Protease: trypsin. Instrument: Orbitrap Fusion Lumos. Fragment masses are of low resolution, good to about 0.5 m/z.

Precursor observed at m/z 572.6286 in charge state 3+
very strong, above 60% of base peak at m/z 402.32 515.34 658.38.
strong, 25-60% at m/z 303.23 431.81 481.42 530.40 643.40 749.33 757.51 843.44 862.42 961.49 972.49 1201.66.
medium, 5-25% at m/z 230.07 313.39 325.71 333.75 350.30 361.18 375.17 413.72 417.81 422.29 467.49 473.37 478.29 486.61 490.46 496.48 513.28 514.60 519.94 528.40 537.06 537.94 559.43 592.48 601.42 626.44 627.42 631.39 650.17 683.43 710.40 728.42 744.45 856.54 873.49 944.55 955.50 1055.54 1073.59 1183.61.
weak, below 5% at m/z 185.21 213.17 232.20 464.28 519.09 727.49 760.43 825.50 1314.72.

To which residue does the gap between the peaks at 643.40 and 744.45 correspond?
The match is threonine (T): gap 101.05, residue mass 101.05.

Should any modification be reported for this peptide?
The answer is no.

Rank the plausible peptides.
VLHYNTDETQLVAGR
Confidence: 0.99

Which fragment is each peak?
515.34,y5
402.32,y4
972.49,b8
843.44,b7
643.40,y6
303.23,y3
1201.66,b10
528.40,b9-H2O^2
1055.54,b9-H2O
601.42,b10^2
626.44,y6-NH3
744.45,y7
856.54,y8-NH3
1073.59,b9
1183.61,b10-H2O
350.30,b3
728.42,b6
422.29,b7^2
592.48,b10-H2O^2
873.49,y8
486.61,b8^2 or y9-NH3^2
513.28,b4
710.40,b6-H2O
955.50,b8-NH3
213.17,b2
232.20,y2
825.50,b7-H2O
1314.72,b11
727.49,y7-NH3
185.21,a2

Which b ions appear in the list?
b2, b3, b4, b6, b7, b8, b9, b10 and b11.

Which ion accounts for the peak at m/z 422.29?
Ion: b7^2. m/z: 422.29. Corresponds to the first 7 residues (VLHYNTD), charge 2+.